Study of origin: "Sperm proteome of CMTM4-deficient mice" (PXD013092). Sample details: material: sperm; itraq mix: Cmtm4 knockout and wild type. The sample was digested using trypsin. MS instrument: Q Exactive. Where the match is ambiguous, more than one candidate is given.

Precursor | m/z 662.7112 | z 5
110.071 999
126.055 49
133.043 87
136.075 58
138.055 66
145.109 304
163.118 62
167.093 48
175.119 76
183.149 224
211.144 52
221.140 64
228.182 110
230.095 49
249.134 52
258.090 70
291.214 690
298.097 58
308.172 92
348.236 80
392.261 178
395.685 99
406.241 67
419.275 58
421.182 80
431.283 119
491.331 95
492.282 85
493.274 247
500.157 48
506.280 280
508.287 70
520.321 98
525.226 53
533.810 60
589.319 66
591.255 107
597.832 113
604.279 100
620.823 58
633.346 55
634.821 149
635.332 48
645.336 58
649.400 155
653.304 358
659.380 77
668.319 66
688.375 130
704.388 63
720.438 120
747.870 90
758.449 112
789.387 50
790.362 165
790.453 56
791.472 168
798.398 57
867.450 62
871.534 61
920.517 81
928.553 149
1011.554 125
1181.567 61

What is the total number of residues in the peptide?
A total of 24 residues.

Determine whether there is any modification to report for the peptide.
Yes. What should be reported: an iTRAQ 4-plex tag on the N-terminus, carbamidomethylation on C4, an iTRAQ 4-plex tag on K6, carbamidomethylation on C8, carbamidomethylation on C12, carbamidomethylation on C21 and an iTRAQ 4-plex tag on K24.

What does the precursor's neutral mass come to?
3308.520 Da, the result of (m/z minus 1.00728) times 5.

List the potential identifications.
(+144.10)-YSLC(+57.02)AK(+144.10)PC(+57.02)PETC(+57.02)HPISTTQHC(+57.02)SDK(+144.10) - good

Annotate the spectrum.
- imm. H, 110.071
- imm. C(cam), 133.043
- imm. Y, 136.075
- cleaved tag, 145.109
- internal PI-CO, 183.149
- internal PI, 211.144
- internal PC(+57.02)-CO, 230.095
- internal PC(+57.02), 258.090
- y1, 291.214
- internal C(+57.02)H, 298.097
- b1, 308.172
- y5++, 395.685
- y2, 406.241
- y3, 493.274
- internal HC(+57.02)SD, 500.157
- b6++, 506.280
- b3, 508.287
- y9++, 604.279
- b8++, 634.821
- y4, 653.304
- b4, 668.319
- b10++, 747.870
- b11-H2O++, 789.387
- y5, 790.362
- b11++, 798.398
- b6, 1011.554

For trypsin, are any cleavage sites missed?
No site was missed.

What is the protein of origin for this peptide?
Zonadhesin (Zan, O88799), residues 1561 to 1584; number of other genes with the same peptide: 1.